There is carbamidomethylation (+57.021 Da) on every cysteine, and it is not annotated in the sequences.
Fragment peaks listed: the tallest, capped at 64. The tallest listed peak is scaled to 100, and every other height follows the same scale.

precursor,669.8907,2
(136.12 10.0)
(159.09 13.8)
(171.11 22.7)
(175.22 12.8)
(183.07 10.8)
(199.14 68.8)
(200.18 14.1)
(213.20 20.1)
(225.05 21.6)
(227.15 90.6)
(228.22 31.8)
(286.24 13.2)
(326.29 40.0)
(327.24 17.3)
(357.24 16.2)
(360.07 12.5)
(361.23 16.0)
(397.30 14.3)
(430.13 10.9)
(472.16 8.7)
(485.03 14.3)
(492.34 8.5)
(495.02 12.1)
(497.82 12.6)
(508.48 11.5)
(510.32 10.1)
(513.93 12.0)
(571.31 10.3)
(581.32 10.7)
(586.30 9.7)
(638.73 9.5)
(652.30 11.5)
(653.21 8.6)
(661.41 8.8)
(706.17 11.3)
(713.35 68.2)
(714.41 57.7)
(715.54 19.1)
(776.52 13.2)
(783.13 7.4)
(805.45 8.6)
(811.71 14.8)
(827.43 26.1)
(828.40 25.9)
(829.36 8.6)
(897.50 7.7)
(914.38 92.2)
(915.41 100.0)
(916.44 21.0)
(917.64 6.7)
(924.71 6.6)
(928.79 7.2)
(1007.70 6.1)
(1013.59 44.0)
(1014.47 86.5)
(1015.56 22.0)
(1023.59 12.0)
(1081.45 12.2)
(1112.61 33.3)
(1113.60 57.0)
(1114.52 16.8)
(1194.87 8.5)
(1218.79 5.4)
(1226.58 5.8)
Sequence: LLVVSNPLEQAR
How sure: 0.99
Alternatives: none in contention
Calculated monoisotopic mass: 1337.7667 Da
Cleavages seen: 6 of 11
Protein match: Alpha-mannosidase (man2a1, A0A0R4IVS5)
Protein's organism: Danio rerio
Assignments:
mz,ion
914.38,y8
227.15,b2
199.14,a2
713.35,y6
1013.59,y9
326.29,b3
1112.61,y10
827.43,y7
357.24,y6^2 or y3-NH3
397.30,a4
175.22,y1
897.50,y8-NH3

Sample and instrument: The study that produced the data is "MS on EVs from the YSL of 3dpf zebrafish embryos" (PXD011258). Source species: Danio rerio. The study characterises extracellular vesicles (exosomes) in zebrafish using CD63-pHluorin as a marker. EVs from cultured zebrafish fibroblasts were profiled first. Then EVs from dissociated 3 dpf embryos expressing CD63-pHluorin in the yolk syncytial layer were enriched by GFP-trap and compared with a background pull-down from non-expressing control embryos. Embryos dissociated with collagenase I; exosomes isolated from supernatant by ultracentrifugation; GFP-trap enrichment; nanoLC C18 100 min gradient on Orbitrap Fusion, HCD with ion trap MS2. Sample conditions: material: extracellular vesicles. Digestion was done with trypsin. The measurements used LTQ Orbitrap as the mass spectrometer and HCD for fragmentation. Fragment masses are of low resolution, good to about 0.5 m/z.